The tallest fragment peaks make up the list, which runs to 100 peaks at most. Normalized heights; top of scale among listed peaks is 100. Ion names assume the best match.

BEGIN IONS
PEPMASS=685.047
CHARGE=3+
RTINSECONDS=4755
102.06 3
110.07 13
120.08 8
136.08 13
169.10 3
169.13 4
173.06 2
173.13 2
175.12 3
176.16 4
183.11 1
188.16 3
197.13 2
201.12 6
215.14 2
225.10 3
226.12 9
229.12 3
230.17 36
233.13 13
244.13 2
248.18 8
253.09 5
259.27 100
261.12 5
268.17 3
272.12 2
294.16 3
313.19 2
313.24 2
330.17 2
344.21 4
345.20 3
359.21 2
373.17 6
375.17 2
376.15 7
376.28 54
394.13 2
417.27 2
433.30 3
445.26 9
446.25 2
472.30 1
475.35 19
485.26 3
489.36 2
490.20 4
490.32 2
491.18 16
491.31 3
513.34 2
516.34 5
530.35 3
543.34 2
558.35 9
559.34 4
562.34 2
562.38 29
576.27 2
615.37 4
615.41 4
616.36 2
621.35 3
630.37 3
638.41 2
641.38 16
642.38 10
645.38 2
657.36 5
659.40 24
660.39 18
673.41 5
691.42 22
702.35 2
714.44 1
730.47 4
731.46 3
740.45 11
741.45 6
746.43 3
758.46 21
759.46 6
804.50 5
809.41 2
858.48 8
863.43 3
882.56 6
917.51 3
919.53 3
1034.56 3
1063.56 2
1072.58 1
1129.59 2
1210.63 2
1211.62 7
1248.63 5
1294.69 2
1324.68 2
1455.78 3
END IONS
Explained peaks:
imm. E 102.06
imm. Y 136.08
whole tag 230.17
internal LES 330.17
b1 344.21
internal PYN[+0.9840] 376.15
y1 376.28
internal YN[+0.9840]D 394.13
a2 417.27
b2 445.26
y2 475.35
internal PYN[+0.9840]D 491.18
a3 530.35
b3 558.35
y3 562.38
b4-H2O 641.38
b4 659.40
y4-H2O 673.41
y4 691.42
a5 730.47
b5-H2O 740.45
b5 758.46
y5 804.50
y6 919.53
y7 1034.56
b9 1248.63
y9 1294.69
Top candidate: [+229.1629]-NTITVPYN[+0.9840]DLESVK[+229.1629] at M+1
Confidence: 0.90
Close rivals: none in contention
PTMs: a TMT 6/10/11-plex tag on the N-terminus, deamidation on N8 and a TMT 6/10/11-plex tag on K14
Calculated mass: 2051.1192 Da
Bond coverage: 12 of 13
Source protein: Glutamate-1-semialdehyde 2,1-aminomutase (hemL, P30949)
Location: 178-191
Measured neutral mass: 2052.119 Da (M+1 peak)
Order not fixed by the main ion series: P6-Y7

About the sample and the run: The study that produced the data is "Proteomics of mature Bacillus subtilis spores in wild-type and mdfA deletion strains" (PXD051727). The sample originates from Bacillus subtilis PY79. Conditions of this sample: strain: PY79; material: mature spores; extract: high pH reversed-phase peptide fraction; fraction: 3. Proteins were digested with trypsin. Note that the instrument was Orbitrap Fusion.